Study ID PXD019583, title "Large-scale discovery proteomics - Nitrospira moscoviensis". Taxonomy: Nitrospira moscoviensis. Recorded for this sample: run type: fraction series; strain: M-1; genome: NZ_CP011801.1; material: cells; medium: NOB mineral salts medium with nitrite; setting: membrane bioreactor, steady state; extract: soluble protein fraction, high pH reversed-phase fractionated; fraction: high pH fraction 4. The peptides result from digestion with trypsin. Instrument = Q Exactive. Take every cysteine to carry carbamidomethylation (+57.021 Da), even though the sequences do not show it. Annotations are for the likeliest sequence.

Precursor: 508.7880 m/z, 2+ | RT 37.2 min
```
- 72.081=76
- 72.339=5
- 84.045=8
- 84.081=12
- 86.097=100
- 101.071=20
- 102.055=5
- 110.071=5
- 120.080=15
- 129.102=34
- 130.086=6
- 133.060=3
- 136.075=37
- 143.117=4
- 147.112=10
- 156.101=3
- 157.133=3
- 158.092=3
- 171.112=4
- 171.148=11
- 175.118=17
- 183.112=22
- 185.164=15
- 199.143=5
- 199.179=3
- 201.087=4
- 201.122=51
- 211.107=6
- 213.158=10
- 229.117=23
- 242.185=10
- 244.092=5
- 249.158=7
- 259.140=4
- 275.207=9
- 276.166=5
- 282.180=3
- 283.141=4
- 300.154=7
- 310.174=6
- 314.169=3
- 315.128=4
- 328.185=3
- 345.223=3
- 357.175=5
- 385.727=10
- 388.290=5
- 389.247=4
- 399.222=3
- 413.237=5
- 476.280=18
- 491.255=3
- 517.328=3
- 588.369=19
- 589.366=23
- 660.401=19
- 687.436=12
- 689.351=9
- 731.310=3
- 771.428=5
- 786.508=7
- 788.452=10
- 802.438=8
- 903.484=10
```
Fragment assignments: imm Q-NH3 (84.045) | imm L/I (86.097) | imm Q (101.071) | y1-NH3 (158.092) | y1 (175.118) | a2 (201.122) | b2-H2O (211.107) | b2 (229.117) | DQ internal (244.092) | y2-NH3 (259.140) | y2 (276.166) | DQA internal (315.128) | b3 (357.175) | y7-H2O 2+ (385.727) | y3 (389.247) | y4 (476.280) | y5 (589.366) | y6 (660.401) | y7-NH3 (771.428) | y7 (788.452) | y8 (903.484)
Putative IDs:
  IDQALSLTR, almost certain
Precursor error: -4.7 ppm; Matched intensity: 45%; Source protein: Uncharacterized protein (NITMOv2_3773, A0A0K2GH35); Species: Nitrospira moscoviensis; Observed mass: 1015.561 Da